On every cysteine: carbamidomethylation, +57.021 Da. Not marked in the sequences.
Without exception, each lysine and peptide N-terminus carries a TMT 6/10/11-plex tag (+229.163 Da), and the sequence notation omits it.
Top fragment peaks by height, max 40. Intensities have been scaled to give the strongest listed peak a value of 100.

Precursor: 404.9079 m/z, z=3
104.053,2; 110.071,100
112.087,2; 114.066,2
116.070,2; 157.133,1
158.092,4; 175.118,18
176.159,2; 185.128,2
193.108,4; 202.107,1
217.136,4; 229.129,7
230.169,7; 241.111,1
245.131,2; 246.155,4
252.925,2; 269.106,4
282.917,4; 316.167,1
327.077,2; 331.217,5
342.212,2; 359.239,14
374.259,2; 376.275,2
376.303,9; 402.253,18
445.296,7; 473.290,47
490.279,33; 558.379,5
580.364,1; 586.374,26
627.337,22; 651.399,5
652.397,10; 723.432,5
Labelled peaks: 175.118 = y1; 246.155 = y2; 359.239 = y3; 490.279 = y4; 627.337 = y5; 331.217 = b1; 402.253 = b2; 473.290 = b3; 586.374 = b4; 723.432 = b5; 158.092 = y1-NH3; 229.129 = y2-NH3; 342.212 = y3-NH3; 374.259 = a2; 445.296 = a3; 558.379 = a4; 157.133 = int(AL-CO); 185.128 = int(AL); 217.136 = int(ML-CO); 241.111 = int(HM-CO); 245.131 = int(ML); 269.106 = int(HM); 316.167 = int(MLA); 104.053 = imm(M); 110.071 = imm(H); 112.087 = imm(R-NH3); 230.169 = tag ion
First choice: TAALHMLAR
ID confidence: 0.99
Competing matches: none
PTMs: only the fixed ones
Error: +0.6 ppm
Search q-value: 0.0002
Source protein: Serine-protein kinase ATM (NEMVEDRAFT_v1g171012, A7SIS1)
Protein positions: 877-885
Organism: Nematostella vectensis
Order taken from the database: none

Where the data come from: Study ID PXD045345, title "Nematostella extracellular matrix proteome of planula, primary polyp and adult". The origin of the sample is Nematostella vectensis. The peptides come from proteins digested with trypsin. The data come from Q Exactive.